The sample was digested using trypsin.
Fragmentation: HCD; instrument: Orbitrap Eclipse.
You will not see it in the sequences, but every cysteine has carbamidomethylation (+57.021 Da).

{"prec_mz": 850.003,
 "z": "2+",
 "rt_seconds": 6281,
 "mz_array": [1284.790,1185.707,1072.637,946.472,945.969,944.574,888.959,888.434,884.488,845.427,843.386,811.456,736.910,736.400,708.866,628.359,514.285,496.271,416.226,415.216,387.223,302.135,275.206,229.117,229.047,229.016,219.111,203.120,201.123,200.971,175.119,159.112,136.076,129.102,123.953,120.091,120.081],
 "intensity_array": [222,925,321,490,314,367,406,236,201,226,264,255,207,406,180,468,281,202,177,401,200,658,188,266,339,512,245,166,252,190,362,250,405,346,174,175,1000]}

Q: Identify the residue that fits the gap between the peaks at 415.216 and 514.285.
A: The match is valine (V): gap 99.069, residue mass 99.068.

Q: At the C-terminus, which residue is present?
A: K (lysine).

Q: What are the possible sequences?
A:
  SVDLVIQELINTVKK 0.99

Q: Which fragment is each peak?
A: y2 275.206, y8 944.574, y9 1072.637, y10 1185.707, y11 1284.790, b3 302.135, b4 415.216, b5 514.285, b8 884.488, y1-H2O 129.102, b5-H2O 496.271, a2 159.112, a4 387.223